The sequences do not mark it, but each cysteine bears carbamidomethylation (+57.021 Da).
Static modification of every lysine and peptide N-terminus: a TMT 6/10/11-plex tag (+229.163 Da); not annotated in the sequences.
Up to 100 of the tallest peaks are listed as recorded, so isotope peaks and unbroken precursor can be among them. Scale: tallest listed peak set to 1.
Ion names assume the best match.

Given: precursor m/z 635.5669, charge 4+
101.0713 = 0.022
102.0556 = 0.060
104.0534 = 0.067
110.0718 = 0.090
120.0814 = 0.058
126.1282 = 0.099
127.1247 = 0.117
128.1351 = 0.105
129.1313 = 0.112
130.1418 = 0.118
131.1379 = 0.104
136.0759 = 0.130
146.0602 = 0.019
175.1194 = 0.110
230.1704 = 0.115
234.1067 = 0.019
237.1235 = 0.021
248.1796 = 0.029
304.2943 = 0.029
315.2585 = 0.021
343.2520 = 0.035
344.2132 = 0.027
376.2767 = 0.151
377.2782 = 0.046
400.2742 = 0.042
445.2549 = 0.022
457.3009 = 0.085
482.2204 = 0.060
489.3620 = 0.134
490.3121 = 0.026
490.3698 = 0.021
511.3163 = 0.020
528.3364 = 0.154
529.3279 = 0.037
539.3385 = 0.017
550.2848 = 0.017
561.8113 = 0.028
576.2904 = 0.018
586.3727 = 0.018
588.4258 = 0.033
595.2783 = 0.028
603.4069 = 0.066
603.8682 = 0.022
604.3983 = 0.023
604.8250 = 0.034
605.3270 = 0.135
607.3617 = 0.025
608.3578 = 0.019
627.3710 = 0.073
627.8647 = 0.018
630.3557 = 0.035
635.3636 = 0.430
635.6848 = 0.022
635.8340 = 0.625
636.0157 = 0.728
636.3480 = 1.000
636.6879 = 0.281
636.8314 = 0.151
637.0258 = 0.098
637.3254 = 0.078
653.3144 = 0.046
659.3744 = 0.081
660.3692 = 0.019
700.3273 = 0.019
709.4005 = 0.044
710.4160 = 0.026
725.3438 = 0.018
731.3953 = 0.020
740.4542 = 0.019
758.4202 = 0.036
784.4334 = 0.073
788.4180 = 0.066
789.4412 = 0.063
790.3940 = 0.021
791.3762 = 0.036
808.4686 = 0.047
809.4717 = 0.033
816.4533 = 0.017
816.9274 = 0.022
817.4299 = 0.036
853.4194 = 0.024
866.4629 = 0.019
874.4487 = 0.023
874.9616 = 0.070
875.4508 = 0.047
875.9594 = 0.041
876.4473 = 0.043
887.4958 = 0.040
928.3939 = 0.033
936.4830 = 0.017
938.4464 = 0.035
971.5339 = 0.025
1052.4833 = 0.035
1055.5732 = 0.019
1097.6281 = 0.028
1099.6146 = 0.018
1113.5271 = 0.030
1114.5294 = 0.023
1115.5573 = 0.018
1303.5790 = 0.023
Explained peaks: {"528.3364": "b3", "136.0759": "imm. Y", "130.1418": "reporter ion", "127.1247": "reporter ion", "230.1704": "intact tag", "129.1313": "reporter ion", "175.1194": "y1", "128.1351": "reporter ion", "131.1379": "reporter ion", "126.1282": "reporter ion", "110.0718": "imm. H", "457.3009": "b2", "659.3744": "b4", "104.0534": "imm. M", "788.4180": "b5", "102.0556": "imm. E", "120.0814": "imm. F", "791.3762": "y6", "1052.4833": "y8", "938.4464": "y7", "595.2783": "y9(2+)", "344.2132": "b1", "1303.5790": "y10", "101.0713": "imm. Q", "511.3163": "b3-17", "700.3273": "y11-17(2+)", "576.2904": "y4"}
Rank 1: NLAMEATYINHNFSQQCLR
Certainty: 99%
Lower-ranked matches: none
Mods: only the fixed ones
Formula: C106[13C]4H172N31[15N]O33S2
Monoisotopic mass: 2538.2311 Da
Backbone bonds with an ion: 12 of 18
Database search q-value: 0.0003
Measured neutral mass: 2538.238 Da
Order not fixed by the main ion series: A6-I9, S14-Q15, Q16-L18

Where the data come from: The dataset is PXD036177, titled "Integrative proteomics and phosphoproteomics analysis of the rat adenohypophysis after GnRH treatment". The biological source of the sample is Rattus norvegicus. The peptides come from proteins digested with trypsin. Instrument: Q Exactive HF; fragmentation: HCD.